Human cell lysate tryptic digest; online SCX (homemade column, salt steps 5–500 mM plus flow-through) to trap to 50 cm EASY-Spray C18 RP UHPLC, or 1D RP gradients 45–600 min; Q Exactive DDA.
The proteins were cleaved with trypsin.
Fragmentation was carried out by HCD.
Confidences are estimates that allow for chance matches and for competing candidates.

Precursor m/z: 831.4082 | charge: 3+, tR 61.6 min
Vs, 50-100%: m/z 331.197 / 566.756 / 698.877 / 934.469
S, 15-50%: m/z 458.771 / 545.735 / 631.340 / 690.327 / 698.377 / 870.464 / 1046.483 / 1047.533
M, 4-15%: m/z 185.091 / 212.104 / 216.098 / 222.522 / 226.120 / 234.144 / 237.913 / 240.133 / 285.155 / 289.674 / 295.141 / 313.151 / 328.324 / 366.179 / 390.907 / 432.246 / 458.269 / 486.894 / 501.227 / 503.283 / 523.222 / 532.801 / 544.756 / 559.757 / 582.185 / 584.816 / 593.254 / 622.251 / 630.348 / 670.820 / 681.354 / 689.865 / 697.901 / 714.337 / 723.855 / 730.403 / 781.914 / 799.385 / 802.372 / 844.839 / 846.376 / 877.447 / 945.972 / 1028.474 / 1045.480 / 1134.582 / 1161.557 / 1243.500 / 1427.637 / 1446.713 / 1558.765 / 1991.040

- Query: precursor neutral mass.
  It is 2491.203 Da, since (m/z − 1.00728) × 3 gives that value.

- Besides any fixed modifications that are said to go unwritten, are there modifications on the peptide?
  Yes, the peptide has oxidation on M17.

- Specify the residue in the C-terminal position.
  Lysine, written K.

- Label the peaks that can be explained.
  234.144: y2 | 331.197: y3 | 432.246: y4 | 503.283: y5 | 631.340: y6 | 730.403: y7 | 877.447: y8 | 934.469: y9 | 1047.533: y10 | 1134.582: y11 | 1446.713: y14 | 723.855: y14^2 | 1161.557: y22^2 | 285.155: b3 | 1046.483: b10 | 1558.765: b15 | 870.464: y9-CH4SO | 1045.480: y20-NH3^2 | 1028.474: b10-H2O | 670.820: b13-H2O^2 | 1427.637: b14-H2O | 714.337: b14-H2O^2 | 799.385: b16-H2O^2 | 185.091: internal PS | 212.104: internal PN | 216.098: internal NT | 295.141: internal TPN-H2O | 313.151: internal TPN

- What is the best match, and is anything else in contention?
  VANTSSFHTTPNTSLGM(ox)VQATPSK
Conf.: secure, 99%
Alternatives: none

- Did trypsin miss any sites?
  Count: 0.

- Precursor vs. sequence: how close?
  Theory gives m/z 831.4077; the error is then +0.6 ppm.

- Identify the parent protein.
  Mitotic checkpoint serine/threonine-protein kinase BUB1 (BUB1, O43683), residues 432 to 455.